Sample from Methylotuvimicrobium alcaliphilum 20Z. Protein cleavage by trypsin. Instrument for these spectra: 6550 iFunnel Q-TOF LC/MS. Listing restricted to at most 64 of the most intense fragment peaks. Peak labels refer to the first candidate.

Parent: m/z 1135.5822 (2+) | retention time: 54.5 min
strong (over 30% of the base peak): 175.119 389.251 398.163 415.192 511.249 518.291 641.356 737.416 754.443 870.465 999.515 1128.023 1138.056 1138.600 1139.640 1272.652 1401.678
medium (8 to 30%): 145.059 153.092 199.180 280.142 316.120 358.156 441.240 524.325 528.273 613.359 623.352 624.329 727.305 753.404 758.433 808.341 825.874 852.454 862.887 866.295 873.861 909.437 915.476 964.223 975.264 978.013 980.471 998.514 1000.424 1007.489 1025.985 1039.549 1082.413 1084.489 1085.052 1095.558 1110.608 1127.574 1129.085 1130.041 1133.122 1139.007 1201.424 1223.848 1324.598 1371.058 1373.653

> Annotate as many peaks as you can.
[(415.192, "b_5"), (1272.652, "y_11"), (175.119, "y_1"), (754.443, "b_8"), (518.291, "y_4"), (398.163, "b_5-NH3"), (511.249, "b_6-NH3"), (1401.678, "y_12"), (737.416, "b_8-NH3"), (389.251, "y_3"), (641.356, "b_7"), (1095.558, "b_11"), (624.329, "b_7-NH3"), (998.514, "b_10"), (316.120, "b_4"), (528.273, "b_6"), (978.013, "y_17++"), (145.059, "b_2"), (852.454, "b_9-NH3"), (623.352, "b_7-H2O")]

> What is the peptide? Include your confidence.
- SGGNVLLLDEPTNDLDVETLR: high, 90%

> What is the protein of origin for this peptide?
Energy-dependent translational throttle protein EttA (ettA, G4T2Q2), residues 497 to 517.

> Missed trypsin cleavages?
No.